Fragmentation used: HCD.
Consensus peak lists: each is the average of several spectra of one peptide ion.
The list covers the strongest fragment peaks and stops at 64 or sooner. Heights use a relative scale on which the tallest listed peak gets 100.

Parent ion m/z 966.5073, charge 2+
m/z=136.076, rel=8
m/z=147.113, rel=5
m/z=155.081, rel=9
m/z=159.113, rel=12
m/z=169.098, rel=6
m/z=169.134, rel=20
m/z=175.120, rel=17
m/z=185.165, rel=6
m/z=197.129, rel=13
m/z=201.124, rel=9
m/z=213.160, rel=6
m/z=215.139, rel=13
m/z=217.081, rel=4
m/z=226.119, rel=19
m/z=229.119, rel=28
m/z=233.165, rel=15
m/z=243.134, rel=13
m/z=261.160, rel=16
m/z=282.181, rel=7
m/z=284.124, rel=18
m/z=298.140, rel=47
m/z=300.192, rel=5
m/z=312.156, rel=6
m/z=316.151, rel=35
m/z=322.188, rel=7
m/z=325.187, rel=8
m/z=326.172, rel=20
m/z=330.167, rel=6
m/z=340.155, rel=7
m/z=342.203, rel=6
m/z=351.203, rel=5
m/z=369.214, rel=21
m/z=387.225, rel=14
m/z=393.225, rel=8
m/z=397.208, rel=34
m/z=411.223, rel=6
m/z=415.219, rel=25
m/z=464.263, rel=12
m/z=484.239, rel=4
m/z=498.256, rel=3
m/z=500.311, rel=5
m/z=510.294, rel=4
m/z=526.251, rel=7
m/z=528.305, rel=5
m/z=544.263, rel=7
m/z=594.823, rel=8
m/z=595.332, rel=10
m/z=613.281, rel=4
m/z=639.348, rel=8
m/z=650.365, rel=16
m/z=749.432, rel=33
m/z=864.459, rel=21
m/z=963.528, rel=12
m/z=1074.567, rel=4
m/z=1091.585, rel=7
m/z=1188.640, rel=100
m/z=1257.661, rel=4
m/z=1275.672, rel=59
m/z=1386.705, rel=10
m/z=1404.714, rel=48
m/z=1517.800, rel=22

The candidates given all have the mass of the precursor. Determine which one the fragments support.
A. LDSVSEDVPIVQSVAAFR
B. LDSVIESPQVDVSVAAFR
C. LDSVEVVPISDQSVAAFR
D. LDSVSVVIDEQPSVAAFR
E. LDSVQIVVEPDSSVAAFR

Choice B, LDSVIESPQVDVSVAAFR.

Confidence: 99%
Peak labels:
1188.64 y11
1275.67 y12
1404.71 y13
298.14 b3-H2O
316.15 b3
397.21 b4-H2O
749.43 y7
229.12 b2
415.22 b4
1517.80 y14
864.46 y8
226.12 internal PQ
175.12 y1
650.37 y6
387.23 a4
215.14 internal IE-CO
243.13 internal IE
464.26 y4
963.53 y9
595.33 y11^2+i
1386.71 y13-H2O
201.12 a2
393.23 y3
594.82 y11^2
325.19 internal PQV
282.18 internal SVI-H2O
1091.59 y10
322.19 y2
185.17 internal VI-CO
330.17 internal IES
342.20 internal VIE
213.16 internal VI
312.16 internal IES-H2O
500.31 a5
300.19 internal SVI
528.31 b5
510.29 b5-H2O
1074.57 y10-NH3
1257.66 y12-H2O
217.08 internal ES